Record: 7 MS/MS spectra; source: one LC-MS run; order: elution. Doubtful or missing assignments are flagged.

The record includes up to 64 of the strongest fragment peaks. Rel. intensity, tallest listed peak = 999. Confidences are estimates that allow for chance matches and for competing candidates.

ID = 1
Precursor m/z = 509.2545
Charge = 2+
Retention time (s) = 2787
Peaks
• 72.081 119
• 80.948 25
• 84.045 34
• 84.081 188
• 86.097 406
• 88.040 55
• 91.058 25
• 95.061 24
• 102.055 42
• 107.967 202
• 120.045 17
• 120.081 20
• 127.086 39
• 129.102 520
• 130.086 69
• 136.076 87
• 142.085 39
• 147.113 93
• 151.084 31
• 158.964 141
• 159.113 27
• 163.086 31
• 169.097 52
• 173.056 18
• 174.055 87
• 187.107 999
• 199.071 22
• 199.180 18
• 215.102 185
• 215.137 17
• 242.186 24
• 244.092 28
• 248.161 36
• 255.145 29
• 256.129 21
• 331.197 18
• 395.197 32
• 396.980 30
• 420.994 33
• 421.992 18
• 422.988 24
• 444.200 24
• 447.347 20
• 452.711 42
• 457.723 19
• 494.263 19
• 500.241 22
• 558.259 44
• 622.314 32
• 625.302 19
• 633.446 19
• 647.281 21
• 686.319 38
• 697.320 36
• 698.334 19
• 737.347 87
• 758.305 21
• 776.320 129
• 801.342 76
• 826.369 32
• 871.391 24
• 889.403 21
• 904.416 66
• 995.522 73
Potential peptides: {"KLEWYEK with a sodium ion in place of a proton (+21.982 Da) (unlocalised)": "55%"}
Peak assignments: immonium E-H2O at 84.045, immonium K-NH3 at 84.081, immonium L/I at 86.097, immonium E at 102.055, y1-H2O at 129.102, y1-NH3 at 130.086, immonium Y at 136.076, y1 at 147.113, b2 at 242.186, y4 at 625.302, y5-H2O at 758.305, y5 at 776.320, b6 at 871.391, y6 at 889.403

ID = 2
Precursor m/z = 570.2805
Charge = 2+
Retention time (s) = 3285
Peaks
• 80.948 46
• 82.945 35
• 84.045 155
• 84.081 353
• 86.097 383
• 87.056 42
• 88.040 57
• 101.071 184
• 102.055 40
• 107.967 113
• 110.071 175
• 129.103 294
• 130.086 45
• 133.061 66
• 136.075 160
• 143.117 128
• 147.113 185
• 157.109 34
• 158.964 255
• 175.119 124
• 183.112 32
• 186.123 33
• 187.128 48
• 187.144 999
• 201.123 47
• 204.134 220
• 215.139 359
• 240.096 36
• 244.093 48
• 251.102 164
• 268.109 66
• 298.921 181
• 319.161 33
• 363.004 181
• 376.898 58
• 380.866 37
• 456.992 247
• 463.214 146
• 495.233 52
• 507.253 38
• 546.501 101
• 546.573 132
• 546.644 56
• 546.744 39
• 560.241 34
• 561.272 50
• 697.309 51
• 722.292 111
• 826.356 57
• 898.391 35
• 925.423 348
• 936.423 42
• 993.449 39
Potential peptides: {"TIVEEVQDGK and a sodium ion in place of a proton (+21.982 Da), position not fixed by the fragments": "90%"}
Peak assignments: immonium E-H2O at 84.045, immonium K-NH3 at 84.081, immonium L/I at 86.097, immonium D at 88.040, immonium Q at 101.071, immonium E at 102.055, y1-H2O at 129.103, y1-NH3 at 130.086, y1 at 147.113, y2-H2O at 186.123, a2 at 187.144, y2 at 204.134, b2 at 215.139, int. QD at 244.093, int. E[Cation:Na]V at 251.102, y3 at 319.161, y8^2 at 463.214, p-H2O^2 at 561.272, y6 at 697.309, y7 at 826.356, y8 at 925.423, b8 at 936.423, b9 at 993.449

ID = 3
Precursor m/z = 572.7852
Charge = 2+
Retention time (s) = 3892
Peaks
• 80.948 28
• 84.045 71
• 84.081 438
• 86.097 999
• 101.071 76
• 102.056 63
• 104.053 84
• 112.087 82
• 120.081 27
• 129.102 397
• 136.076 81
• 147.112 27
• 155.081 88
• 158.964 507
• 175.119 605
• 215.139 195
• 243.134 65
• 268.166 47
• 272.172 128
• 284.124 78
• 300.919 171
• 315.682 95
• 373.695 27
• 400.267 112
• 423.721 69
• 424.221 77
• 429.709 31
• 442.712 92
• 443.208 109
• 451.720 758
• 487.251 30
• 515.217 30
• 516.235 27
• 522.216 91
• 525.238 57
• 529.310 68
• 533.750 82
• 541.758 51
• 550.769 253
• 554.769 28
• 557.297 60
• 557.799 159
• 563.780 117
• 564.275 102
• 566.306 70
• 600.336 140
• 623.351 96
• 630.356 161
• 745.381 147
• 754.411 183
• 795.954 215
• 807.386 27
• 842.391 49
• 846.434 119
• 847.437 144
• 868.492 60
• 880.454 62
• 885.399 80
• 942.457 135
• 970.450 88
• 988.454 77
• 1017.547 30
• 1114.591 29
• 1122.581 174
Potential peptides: {"LEQEIATYR with a sodium ion in place of a proton (+21.982 Da); the site is not settled": "85%"}
Peak assignments: immonium E-H2O at 84.045, immonium L/I at 86.097, immonium Q at 101.071, immonium E at 102.056, immonium R-NH3 at 112.087, immonium Y at 136.076, y1 at 175.119, a2 at 215.139, b2 at 243.134, y7-H2O^2 at 442.712, y7-NH3^2 at 443.208, y7^2 at 451.720, b4 at 522.216, p-H2O^2 at 563.780, p-NH3^2 at 564.275, y5 at 623.351, b7 at 807.386, y7-NH3 at 885.399, a8 at 942.457, b8 at 970.450

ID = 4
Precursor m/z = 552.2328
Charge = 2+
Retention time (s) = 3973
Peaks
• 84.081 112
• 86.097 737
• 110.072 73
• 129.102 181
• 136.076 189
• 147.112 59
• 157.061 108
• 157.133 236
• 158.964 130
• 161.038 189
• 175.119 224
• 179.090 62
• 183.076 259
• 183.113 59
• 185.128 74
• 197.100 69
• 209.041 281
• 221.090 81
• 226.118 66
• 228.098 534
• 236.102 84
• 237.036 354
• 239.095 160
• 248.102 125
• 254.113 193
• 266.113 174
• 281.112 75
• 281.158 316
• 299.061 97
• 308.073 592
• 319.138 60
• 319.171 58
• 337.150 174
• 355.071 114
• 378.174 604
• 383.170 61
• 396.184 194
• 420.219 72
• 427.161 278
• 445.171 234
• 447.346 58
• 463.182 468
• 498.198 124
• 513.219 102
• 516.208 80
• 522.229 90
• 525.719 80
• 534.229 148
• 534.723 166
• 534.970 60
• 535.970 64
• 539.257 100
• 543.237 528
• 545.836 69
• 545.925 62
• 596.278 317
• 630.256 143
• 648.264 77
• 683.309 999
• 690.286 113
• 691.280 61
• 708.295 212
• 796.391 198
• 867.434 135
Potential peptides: {"SC[+45.9877]AISGGYGSR": "90%"}
Peak assignments: immonium L/I at 86.097, immonium Y at 136.076, y1 at 175.119, a2 at 209.041, b2 at 237.036, b3 at 308.073, y3 at 319.171, y5-NH3 at 522.229, y5 at 539.257, y6 at 596.278, y7 at 683.309, y8 at 796.391, y9 at 867.434

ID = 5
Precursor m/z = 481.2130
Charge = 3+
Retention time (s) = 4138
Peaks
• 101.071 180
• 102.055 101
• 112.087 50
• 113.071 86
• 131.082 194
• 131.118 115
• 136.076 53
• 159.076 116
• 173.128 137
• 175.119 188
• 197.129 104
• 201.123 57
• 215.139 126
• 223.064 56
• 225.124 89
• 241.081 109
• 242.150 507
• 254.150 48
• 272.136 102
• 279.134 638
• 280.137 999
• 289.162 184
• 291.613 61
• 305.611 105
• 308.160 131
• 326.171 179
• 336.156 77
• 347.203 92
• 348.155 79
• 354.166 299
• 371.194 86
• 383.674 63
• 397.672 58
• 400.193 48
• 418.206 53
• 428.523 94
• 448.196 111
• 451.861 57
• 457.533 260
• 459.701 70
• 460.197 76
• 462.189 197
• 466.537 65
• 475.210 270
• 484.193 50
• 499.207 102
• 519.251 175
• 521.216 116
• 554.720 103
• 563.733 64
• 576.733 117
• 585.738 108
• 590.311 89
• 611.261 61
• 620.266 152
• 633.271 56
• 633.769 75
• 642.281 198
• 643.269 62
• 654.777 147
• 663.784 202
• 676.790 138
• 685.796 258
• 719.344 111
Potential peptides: {"ASLEGNLAETENR plus a calcium ion in place of two protons (+37.947 Da), site not determined": "90%"}
Peak assignments: immonium E at 102.055, immonium R-NH3 at 112.087, a2 at 131.082, b2 at 159.076, y1 at 175.119, b3-H2O at 254.150, y2-NH3 at 272.136, y2 at 289.162, y3-H2O at 400.193, y3 at 418.206, y11^3 at 428.523, y12^3 at 457.533, p-H2O^3 at 475.210, y4 at 519.251, y10-H2O^2 at 576.733, y10^2 at 585.738, y11-H2O^2 at 633.271, y11-NH3^2 at 633.769, y11^2 at 642.281, y12-H2O^2 at 676.790, y12^2 at 685.796

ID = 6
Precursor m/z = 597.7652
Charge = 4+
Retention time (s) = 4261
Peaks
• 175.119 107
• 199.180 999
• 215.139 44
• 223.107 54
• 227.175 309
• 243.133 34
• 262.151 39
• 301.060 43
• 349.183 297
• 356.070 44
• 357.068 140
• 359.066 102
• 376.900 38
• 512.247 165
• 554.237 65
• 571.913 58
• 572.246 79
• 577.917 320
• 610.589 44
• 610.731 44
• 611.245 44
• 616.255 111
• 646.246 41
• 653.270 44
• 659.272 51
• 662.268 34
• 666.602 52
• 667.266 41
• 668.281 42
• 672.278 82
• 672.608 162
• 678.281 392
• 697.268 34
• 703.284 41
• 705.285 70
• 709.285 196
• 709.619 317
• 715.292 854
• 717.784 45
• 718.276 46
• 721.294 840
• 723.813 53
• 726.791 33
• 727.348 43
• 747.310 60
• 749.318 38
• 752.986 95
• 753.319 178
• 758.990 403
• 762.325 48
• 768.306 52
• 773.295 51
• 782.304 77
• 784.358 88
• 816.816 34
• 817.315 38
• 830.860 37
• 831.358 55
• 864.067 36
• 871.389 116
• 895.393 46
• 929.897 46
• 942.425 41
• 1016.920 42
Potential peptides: no peptide assigned

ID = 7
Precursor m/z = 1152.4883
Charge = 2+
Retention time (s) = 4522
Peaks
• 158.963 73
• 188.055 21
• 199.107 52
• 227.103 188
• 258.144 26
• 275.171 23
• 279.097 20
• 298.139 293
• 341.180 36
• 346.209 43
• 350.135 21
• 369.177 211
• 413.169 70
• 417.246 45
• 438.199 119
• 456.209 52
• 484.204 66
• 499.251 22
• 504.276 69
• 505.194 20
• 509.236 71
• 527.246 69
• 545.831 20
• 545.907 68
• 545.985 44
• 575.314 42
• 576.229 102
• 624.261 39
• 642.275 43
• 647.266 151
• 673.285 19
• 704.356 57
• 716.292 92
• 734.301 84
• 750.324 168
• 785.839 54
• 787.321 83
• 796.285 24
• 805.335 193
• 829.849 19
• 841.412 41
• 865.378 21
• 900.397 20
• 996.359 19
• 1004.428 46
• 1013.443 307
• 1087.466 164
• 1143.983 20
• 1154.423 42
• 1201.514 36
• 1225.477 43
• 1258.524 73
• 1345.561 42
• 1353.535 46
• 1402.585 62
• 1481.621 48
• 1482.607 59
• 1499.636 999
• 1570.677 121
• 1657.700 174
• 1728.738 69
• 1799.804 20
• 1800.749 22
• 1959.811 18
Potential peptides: {"YDPEAASAPGSGNPC[+45.9877]HEASAAQK": "90%"}
Peak assignments: int. PE-CO at 199.107, int. PE at 227.103, y2-NH3 at 258.144, y2 at 275.171, b2 at 279.097, int. PEA at 298.139, y3 at 346.209, int. PEAA at 369.177, int. DPEA at 413.169, y4 at 417.246, int. PEAAS at 456.209, y5 at 504.276, b4 at 505.194, int. PEAASA at 527.246, y6 at 575.314, b5 at 576.229, b6 at 647.266, y13^2 at 673.285, y7 at 704.356, b7-H2O at 716.292, b7 at 734.301, y15^2 at 750.324, y16^2 at 785.839, b8-H2O at 787.321, b8 at 805.335, y8 at 841.412, y19^2 at 900.397, y21-H2O^2 at 1004.428, y21^2 at 1013.443, y10 at 1087.466, p-NH3^2 at 1143.983, y11 at 1201.514, y12 at 1258.524, y13 at 1345.561, y14 at 1402.585, y15-H2O at 1481.621, y15-NH3 at 1482.607, y15 at 1499.636, y16 at 1570.677, y17 at 1657.700, y18 at 1728.738

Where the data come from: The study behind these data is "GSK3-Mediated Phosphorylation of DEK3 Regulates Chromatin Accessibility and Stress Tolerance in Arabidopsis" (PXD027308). Sampled organism(s): Arabidopsis thaliana. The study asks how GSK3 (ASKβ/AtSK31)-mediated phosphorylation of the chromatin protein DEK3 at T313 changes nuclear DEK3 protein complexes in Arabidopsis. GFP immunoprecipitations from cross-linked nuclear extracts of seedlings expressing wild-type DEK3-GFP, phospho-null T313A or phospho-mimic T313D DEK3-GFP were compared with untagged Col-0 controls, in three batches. Sample details: material: seedling nuclei; time: 10 days old; genotype: DEK3-GFP wild type; treatment: GFP immunoprecipitation; extract: anti-GFP pull-down of cross-linked nuclear extract. Proteins were cut into peptides with trypsin. Instrument used: Q Exactive. Fragmentation used: HCD.